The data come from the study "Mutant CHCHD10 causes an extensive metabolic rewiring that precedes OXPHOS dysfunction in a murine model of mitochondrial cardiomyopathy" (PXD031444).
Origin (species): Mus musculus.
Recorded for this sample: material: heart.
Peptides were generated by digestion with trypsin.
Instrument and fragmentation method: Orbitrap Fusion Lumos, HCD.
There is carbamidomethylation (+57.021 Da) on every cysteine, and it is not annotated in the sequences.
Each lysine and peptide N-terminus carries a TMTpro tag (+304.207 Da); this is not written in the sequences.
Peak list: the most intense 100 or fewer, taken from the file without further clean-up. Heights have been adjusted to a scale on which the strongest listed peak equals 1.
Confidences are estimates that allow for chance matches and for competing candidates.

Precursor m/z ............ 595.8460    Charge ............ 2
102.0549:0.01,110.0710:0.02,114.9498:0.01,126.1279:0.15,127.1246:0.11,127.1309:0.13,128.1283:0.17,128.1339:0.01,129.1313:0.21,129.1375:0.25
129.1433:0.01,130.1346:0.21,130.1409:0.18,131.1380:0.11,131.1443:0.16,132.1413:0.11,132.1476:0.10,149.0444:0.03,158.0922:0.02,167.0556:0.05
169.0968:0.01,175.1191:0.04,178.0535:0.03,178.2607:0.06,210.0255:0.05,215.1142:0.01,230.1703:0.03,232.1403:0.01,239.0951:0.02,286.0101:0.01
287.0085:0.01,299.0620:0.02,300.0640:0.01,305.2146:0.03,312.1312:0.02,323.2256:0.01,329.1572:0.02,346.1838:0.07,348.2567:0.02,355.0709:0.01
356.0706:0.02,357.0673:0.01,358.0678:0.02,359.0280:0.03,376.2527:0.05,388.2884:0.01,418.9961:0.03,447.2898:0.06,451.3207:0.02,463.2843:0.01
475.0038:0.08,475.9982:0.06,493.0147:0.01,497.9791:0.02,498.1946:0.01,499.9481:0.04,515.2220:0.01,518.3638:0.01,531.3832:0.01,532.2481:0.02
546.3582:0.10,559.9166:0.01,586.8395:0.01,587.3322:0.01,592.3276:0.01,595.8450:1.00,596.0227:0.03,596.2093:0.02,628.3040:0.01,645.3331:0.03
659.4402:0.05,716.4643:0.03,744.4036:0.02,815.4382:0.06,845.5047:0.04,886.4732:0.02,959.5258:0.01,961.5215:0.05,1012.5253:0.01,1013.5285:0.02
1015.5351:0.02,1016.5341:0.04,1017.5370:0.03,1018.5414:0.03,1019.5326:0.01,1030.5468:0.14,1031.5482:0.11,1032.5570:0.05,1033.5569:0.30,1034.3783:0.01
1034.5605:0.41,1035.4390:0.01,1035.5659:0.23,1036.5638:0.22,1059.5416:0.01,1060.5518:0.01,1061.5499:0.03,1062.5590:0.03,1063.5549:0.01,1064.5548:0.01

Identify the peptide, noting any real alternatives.
AAVLGENGR [0.99]

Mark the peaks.
175.1191 y(1)+, 232.1403 y(2)+, 346.1838 y(3)+, 532.2481 y(5)+, 645.3331 y(6)+, 744.4036 y(7)+, 815.4382 y(8)+, 376.2527 b(1)+, 447.2898 b(2)+, 546.3582 b(3)+, 659.4402 b(4)+, 716.4643 b(5)+, 845.5047 b(6)+, 158.0922 y(1)-NH3+, 215.1142 y(2)-NH3+, 329.1572 y(3)-NH3+, 515.2220 y(5)-NH3+, 628.3040 y(6)-NH3+, 348.2567 a(1)+, 518.3638 a(3)+, 586.8395 precursor-H2O++, 587.3322 precursor-NH3++, 595.8450 precursor++, 102.0549 imm E, 305.2146 intact tag, 126.1279 reporter, 127.1246 reporter, 127.1309 reporter, 128.1283 reporter, 128.1339 reporter, 129.1313 reporter, 129.1375 reporter, 129.1433 reporter, 130.1346 reporter, 130.1409 reporter, 131.1380 reporter, 131.1443 reporter, 132.1413 reporter, 132.1476 reporter